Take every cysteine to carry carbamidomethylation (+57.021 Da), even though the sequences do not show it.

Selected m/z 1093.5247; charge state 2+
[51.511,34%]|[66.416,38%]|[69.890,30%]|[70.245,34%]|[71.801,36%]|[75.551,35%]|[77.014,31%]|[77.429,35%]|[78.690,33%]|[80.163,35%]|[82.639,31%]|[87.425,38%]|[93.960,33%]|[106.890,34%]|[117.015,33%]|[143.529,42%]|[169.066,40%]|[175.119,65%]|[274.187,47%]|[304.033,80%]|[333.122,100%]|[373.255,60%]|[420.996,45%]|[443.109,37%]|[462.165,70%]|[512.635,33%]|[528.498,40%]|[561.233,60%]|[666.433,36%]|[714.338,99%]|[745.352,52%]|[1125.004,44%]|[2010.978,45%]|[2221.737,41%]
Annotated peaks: y1+ (175.12); y2+ (274.19); y3+ (373.26); b3+ (333.12); b4+ (462.17); b5+ (561.23); b7+ (745.35)
Rank 1: M(ox)GQEVAIDSLGEEFAGYVVR
Confidence: 0.90
Modifications: oxidation on M1 | Calculated mass: 2185.0361 Da | Bonds covered: 7 of 19 | Observed mass: 2185.035 Da | Order not shown by the fragments: M1-Q3, A6-I7, D8-Y17

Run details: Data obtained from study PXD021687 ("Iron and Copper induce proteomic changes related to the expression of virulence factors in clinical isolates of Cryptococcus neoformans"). Sampled organism(s): Cryptococcus neoformans VNI. Conditions of this sample: strain: clinical isolate 2807 (VNI); material: cytoplasmic protein extract of yeast cells; medium: minimal medium. Protease used: trypsin. Instrument of acquisition: Q Exactive HF.